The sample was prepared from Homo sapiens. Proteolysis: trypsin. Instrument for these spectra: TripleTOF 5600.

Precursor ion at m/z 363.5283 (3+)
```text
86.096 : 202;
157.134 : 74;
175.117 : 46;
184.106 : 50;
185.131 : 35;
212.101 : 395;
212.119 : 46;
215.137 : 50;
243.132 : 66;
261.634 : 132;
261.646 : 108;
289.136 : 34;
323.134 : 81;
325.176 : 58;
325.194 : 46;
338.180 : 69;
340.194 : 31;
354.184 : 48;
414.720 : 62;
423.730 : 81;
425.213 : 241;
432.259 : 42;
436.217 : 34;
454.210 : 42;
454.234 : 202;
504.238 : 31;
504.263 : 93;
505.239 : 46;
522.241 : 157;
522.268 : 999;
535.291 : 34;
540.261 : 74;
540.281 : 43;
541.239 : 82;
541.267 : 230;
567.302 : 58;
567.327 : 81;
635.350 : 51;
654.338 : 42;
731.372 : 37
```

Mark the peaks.
* 175.117 = y1 +R
* 338.180 = y2 +Y
* 425.213 = y3 +S
* 522.268 = y4 +P
* 261.634 = y4++
* 635.350 = y5 +L
* 423.730 = y7++ +PN
* 243.132 = b2 +IE
* 454.234 = b4 +PN
* 567.302 = b5 +L
* 504.263 = y4-H2O
* 505.239 = y4-NH3
* 731.372 = y6-H2O
* 414.720 = y7-H2O++
* 436.217 = b4-H2O
* 215.137 = a2
* 184.106 = int PN-CO
* 212.101 = int PN
* 86.096 = imm L/I

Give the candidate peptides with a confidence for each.
IEPNLPSYR
Confidence: 99%

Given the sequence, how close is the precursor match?
Expected m/z 363.5293; deviation -2.9 ppm.

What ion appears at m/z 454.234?
That's b4 at m/z 454.234, in other words the first 4 residues (IEPN), charge 1+.

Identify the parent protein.
Dipeptidyl peptidase 4 (DPP4, P27487), residues 176 to 184.

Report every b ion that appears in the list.
b2, b4 and b5.